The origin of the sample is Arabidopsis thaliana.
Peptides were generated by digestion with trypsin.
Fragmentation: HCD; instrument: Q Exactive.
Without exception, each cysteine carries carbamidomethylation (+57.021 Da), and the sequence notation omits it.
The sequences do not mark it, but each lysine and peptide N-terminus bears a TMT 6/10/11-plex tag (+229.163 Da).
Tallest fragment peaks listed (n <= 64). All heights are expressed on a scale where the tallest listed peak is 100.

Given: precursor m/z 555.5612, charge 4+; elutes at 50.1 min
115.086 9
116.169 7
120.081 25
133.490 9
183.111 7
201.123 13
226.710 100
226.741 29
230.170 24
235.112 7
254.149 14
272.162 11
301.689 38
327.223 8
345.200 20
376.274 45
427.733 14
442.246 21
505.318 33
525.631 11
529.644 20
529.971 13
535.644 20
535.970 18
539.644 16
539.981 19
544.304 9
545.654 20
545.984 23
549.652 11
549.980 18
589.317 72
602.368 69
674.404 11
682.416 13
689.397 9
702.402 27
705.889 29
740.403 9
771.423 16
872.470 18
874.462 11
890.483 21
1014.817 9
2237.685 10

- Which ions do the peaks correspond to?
  376.27	y1
505.32	y2
602.37	y3
301.69	y3++
689.40	y4
345.20	b1
442.25	b2
589.32	b3
702.40	b4
890.48	b6
771.42	b5-H2O
872.47	b6-H2O
674.40	a4
183.11	LS-H2O internal
201.12	LS internal
254.15	LAS-H2O internal
272.16	LAS internal
120.08	Imm-F
230.17	cleaved tag

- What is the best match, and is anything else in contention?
  DPFLSTLASIAANSPEK
Match confidence: 99%

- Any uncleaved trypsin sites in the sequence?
  No missed cleavages.